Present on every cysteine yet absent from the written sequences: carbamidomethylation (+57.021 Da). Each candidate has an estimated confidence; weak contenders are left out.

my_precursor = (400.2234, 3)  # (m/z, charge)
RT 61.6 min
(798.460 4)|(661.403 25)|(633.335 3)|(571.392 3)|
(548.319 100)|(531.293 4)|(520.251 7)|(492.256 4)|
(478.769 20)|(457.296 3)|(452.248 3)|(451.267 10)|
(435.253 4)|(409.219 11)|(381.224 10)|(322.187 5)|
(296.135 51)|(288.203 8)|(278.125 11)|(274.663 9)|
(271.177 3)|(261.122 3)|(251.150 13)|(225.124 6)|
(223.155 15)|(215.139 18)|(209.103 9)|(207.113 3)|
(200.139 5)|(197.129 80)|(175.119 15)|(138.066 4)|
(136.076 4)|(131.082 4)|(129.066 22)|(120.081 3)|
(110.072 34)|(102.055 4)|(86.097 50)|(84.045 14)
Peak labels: 175.119: y1, 288.203: y2, 451.267: y3, 548.319: y4, 274.663: y4^2, 661.403: y5, 798.460: y6, 435.253: y7^2, 478.769: y8^2, 271.177: y2-NH3, 531.293: y4-NH3, 225.124: b2-H2O, 520.251: b5-H2O, 633.335: b6-H2O, 102.055: a1, 215.139: a2, 209.103: internal AH, 223.155: internal HI-CO, 251.150: internal HI, 261.122: internal PY, 278.125: internal SAH-H2O, 296.135: internal SAH, 322.187: internal AHI, 409.219: internal ISAH, 84.045: imm. E-H2O, 86.097: imm. L/I, 110.072: imm. H, 136.076: imm. Y
Proposed peptide: EISAHIPYLR
Certainty: confident, 99%
Next best: none close
Mods: none; Molecular formula: C55H87N15O15; Monoisotopic mass: 1197.6506 Da; Intensity explained: 76%; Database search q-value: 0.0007

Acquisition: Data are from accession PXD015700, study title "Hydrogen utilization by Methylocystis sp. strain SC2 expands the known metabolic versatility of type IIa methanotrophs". The sample material stems from Methylocystis hydrogenophila. Recorded for this sample: strain: SC2; material: cells. The proteins had been digested by trypsin. The instrument was Q Exactive.